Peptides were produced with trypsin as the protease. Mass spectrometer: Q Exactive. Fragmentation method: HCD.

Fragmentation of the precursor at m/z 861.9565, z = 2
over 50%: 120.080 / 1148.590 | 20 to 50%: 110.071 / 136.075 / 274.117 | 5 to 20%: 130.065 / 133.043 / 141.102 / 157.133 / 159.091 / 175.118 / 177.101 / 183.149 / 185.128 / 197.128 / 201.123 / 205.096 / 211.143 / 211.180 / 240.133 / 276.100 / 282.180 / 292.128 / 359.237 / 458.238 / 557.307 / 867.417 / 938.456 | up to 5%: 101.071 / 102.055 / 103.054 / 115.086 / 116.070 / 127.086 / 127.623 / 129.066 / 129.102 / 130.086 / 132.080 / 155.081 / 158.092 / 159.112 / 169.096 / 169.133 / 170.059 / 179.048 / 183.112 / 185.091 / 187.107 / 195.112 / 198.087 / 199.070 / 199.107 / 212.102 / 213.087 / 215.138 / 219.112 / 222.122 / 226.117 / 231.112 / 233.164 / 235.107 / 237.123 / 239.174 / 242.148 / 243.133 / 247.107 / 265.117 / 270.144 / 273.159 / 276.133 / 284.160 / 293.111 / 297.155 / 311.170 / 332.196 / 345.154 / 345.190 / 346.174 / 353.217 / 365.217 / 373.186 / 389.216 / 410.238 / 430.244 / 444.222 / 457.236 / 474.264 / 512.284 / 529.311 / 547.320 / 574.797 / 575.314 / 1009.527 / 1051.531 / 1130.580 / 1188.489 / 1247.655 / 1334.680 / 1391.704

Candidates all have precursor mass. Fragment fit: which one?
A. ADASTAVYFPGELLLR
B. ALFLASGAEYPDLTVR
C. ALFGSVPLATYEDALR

ALFGSVPLATYEDALR, option C. Match counts for b and y ions: 1 for A, 4 for B and 15 for C.

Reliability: 0.99
Labelled peaks:
m/z 175.118: y1+
m/z 359.237: y3+
m/z 474.264: y4+
m/z 867.417: y7+
m/z 938.456: y8+
m/z 1051.531: y9+
m/z 1148.590: y10+
m/z 574.797: y10++
m/z 1247.655: y11+
m/z 1334.680: y12+
m/z 1391.704: y13+
m/z 185.128: b2+
m/z 332.196: b3+
m/z 389.216: b4+
m/z 575.314: b6+
m/z 158.092: y1-NH3+
m/z 457.236: y4-NH3+
m/z 1130.580: y10-H2O+
m/z 458.238: b5-H2O+
m/z 557.307: b6-H2O+
m/z 157.133: a2+
m/z 547.320: a6+
m/z 159.112: int. SV-CO
m/z 169.096: int. SV-H2O
m/z 169.133: int. VP-CO
m/z 177.101: int. FG-CO
m/z 183.149: int. PL-CO
m/z 187.107: int. SV
m/z 197.128: int. VP
m/z 205.096: int. FG
m/z 211.143: int. PL
m/z 237.123: int. TY-CO
m/z 247.107: int. TY-H2O
m/z 265.117: int. TY
m/z 274.117: int. FGS-H2O
m/z 282.180: int. PLA
m/z 284.160: int. SVP
m/z 292.128: int. FGS
m/z 293.111: int. YE
m/z 102.055: immonium E
m/z 120.080: immonium F
m/z 136.075: immonium Y